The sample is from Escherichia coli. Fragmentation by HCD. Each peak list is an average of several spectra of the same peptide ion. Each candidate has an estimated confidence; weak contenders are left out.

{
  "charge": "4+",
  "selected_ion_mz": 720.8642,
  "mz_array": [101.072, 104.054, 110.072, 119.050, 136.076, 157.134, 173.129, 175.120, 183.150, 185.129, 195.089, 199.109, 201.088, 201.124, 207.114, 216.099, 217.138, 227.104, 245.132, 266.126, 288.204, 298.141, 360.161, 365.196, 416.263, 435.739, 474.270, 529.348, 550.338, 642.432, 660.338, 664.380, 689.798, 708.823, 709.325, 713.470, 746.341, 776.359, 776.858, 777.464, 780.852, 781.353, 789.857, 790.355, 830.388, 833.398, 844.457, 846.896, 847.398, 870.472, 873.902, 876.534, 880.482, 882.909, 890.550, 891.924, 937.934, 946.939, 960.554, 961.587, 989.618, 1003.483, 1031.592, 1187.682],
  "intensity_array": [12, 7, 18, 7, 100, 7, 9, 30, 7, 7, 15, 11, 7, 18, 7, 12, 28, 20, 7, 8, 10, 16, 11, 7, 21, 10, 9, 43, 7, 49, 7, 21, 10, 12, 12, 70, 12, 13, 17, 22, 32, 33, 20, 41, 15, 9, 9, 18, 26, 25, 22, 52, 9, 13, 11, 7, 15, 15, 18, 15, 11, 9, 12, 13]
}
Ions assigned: y1 (175.120); y4 (550.338); y5 (664.380); y6 (777.464); y7 (890.550); y8 (961.587); y10 (1187.682); b2 (195.089); b3 (266.126); b4 (365.196); internal PEA (298.141); internal VMQ[+0.9840] (360.161); Imm-M (104.054); Imm-H (110.072); Imm-Y (136.076)
Suggested sequence: HGAVSVMQ[+0.9840]YRDDGYLPEALLNYLVR, probability 45%; or HGAVSVMQYR[+0.9840]DDGYLPEALLNYLVR, probability 40%
Localization is not certain.
From protein: Glutamate--tRNA ligase (gltX, P04805)
Location: 242-266
Protein's organism: Escherichia coli